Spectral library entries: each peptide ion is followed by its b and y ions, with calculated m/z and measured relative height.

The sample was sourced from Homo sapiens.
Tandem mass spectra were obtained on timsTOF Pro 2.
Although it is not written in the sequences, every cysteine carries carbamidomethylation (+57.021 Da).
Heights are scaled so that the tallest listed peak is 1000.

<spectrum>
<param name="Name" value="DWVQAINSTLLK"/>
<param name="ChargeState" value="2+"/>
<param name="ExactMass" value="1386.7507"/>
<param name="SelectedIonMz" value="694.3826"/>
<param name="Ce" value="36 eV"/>
<mz_values>401.1819 600.2776 675.4036 788.4876 859.5247 987.5833 1086.6517</mz_values>
<intensity_values>834 785 545 727 1000 562 306</intensity_values>
<assignment>"b_3" "b_5" "y_6" "y_7" "y_8" "y_9" "y_10"</assignment>
</spectrum>

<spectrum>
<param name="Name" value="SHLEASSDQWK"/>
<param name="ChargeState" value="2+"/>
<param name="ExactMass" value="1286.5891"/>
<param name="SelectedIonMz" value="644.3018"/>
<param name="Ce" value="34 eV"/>
<mz_values>338.1823 461.2507 538.2620 576.2776 750.3417 821.3788 827.3530 950.4214 1063.5055</mz_values>
<intensity_values>1000 295 420 540 375 608 432 932 409</intensity_values>
<assignment>"b_3" "y_3" "b_5" "y_4" "y_6" "y_7" "b_8" "y_8" "y_9"</assignment>
</spectrum>

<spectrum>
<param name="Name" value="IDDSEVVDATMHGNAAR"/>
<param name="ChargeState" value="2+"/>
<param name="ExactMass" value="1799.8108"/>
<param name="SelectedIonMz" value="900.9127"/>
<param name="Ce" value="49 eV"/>
<mz_values>344.1452 488.2576 560.2198 625.3165 756.3570 758.3567 857.4047 873.3836 928.4418 1043.4688 1045.4684 1142.5371 1241.6056 1370.6481</mz_values>
<intensity_values>730 491 1000 545 365 425 305 389 611 833 341 599 455 377</intensity_values>
<assignment>"b_3" "y_5" "b_5" "y_6" "y_7" "b_7" "y_8" "b_8" "y_9" "y_10" "b_10" "y_11" "y_12" "y_13"</assignment>
</spectrum>

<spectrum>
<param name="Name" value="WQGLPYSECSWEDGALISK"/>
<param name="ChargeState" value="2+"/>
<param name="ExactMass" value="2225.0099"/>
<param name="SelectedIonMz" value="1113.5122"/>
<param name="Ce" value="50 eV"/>
<mz_values>234.1448 315.1452 372.1666 460.3130 485.2507 588.3715 703.3985 745.3668 832.3988 832.4411 1018.5204 1105.5524 1121.4720 1208.5040 1265.5830 1394.6256 1481.6577</mz_values>
<intensity_values>279 587 1000 279 677 390 479 204 483 223 182 175 41 219 234 193 260</intensity_values>
<assignment>"y_2" "b_2" "b_3" "y_4" "b_4" "y_6" "y_7" "b_6" "b_7" "y_8" "y_9" "y_10" "b_9" "b_10" "y_11" "y_12" "y_13"</assignment>
</spectrum>

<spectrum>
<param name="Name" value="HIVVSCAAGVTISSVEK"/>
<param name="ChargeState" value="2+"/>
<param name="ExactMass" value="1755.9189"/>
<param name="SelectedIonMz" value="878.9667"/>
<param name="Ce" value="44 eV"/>
<mz_values>350.2187 536.3191 549.2878 662.3719 696.3497 763.4196 838.4240 895.4454 994.5139 1061.5837 1095.5615 1221.6144 1295.6776 1308.6464 1407.7148</mz_values>
<intensity_values>240 1000 649 404 64 386 474 316 468 456 409 333 211 135 544</intensity_values>
<assignment>"b_3" "b_5" "y_5" "y_6" "b_6" "y_7" "b_8" "b_9" "b_10" "y_11" "b_11" "y_12" "b_13" "y_13" "y_14"</assignment>
</spectrum>

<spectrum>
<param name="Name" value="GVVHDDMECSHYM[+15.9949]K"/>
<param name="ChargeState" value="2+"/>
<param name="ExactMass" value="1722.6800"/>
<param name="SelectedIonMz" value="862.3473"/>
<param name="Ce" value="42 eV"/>
<mz_values>294.1482 393.2245 457.2115 508.2514 594.2704 623.2784 754.3188 841.3331 883.3615 1216.4431 1331.4701</mz_values>
<intensity_values>180 680 459 754 1000 377 812 238 508 262 656</intensity_values>
<assignment>"y_2" "b_4" "y_3" "b_5" "y_4" "b_6" "b_7" "y_6" "b_8" "y_9" "y_10"</assignment>
</spectrum>

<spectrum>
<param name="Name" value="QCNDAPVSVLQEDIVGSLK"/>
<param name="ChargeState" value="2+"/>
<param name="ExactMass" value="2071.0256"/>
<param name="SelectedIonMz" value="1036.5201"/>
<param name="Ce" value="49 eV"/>
<mz_values>403.1394 404.2504 503.3188 518.1664 589.2035 616.4028 731.4298 785.3246 860.4724 872.3567 988.5309 1084.5092 1101.6150 1200.6835 1287.7155 1483.8367</mz_values>
<intensity_values>599 1000 541 698 291 308 558 145 483 576 267 314 459 140 355 262</intensity_values>
<assignment>"b_3" "y_4" "y_5" "b_4" "b_5" "y_6" "y_7" "b_7" "y_8" "b_8" "y_9" "b_10" "y_10" "y_11" "y_12" "y_14"</assignment>
</spectrum>

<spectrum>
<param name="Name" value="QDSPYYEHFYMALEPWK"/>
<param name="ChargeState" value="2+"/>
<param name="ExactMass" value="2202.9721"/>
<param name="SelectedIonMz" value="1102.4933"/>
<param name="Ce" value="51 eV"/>
<mz_values>333.1921 430.2449 559.2875 672.3715 874.4492 1020.4058 1184.5809 1321.6398</mz_values>
<intensity_values>880 1000 854 427 649 829 385 77</intensity_values>
<assignment>"y_2" "y_3" "y_4" "y_5" "y_7" "b_8" "y_9" "y_10"</assignment>
</spectrum>